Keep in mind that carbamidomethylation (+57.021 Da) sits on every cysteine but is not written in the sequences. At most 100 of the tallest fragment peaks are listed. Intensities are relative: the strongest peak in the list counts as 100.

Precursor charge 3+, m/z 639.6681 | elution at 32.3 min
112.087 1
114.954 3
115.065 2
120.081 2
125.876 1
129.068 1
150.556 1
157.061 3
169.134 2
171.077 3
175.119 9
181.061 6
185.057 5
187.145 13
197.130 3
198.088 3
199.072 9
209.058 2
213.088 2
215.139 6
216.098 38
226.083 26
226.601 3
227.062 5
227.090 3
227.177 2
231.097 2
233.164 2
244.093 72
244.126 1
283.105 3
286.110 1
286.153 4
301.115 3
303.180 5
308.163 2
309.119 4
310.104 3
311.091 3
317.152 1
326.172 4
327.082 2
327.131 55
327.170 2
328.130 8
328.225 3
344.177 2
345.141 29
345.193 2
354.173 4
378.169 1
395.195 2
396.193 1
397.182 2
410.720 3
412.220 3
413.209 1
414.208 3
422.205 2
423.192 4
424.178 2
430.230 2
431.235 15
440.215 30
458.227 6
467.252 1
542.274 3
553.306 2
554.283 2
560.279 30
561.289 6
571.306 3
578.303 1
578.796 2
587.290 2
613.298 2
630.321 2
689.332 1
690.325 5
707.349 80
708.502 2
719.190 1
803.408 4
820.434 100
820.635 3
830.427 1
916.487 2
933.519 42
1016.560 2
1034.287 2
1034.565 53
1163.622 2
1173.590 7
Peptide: AYTELFSATILIQAGM[Dioxidation]R
Reliability: 40%
Not ruled out: another sequence or form [60%]
Assigned peaks: 112.087 -> immonium R-NH3, 120.081 -> immonium F, 175.119 -> y1, 187.145 -> int. TI-CO, 197.130 -> int. TI-H2O, 198.088 -> y3++, 213.088 -> int. TE-H2O, 215.139 -> int. TI, 227.177 -> int. IL, 231.097 -> int. TE, 308.163 -> a3, 328.225 -> int. TIL, 410.720 -> y7++, 553.306 -> y10++, 690.325 -> y6-NH3, 707.349 -> y6, 803.408 -> y7-NH3, 820.434 -> y7, 916.487 -> y8-NH3, 933.519 -> y8, 1016.560 -> y9-H2O, 1034.565 -> y9

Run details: The analysed material came from Arabidopsis thaliana. Sample details: strain: Col-0; genotype: wild type; treatment: 15N metabolic labelling. Protease used: trypsin. Instrument: Orbitrap Exploris 240, HCD.